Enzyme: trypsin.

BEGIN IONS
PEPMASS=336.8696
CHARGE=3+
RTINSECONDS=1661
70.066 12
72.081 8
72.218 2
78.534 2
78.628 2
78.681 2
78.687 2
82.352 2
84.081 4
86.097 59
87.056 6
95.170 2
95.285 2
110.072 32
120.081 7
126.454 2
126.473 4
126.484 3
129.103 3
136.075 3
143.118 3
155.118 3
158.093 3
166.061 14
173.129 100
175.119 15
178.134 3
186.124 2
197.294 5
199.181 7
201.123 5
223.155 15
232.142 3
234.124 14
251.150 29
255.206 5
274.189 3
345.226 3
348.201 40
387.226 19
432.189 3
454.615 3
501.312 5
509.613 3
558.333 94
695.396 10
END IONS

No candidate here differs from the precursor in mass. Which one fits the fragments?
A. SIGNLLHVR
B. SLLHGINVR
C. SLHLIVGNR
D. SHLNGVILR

Chosen: B (SLLHGINVR).

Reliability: 0.99
Marked peaks: 175.119 -> y1 | 274.189 -> y2 | 501.312 -> y4 | 558.333 -> y5 | 695.396 -> y6 | 348.201 -> y6(2+) | 201.123 -> b2 | 158.093 -> y1-NH3 | 173.129 -> a2 | 223.155 -> internal-LH-CO | 251.150 -> internal-LH | 72.081 -> imm(V) | 86.097 -> imm(L/I) | 87.056 -> imm(N) | 110.072 -> imm(H)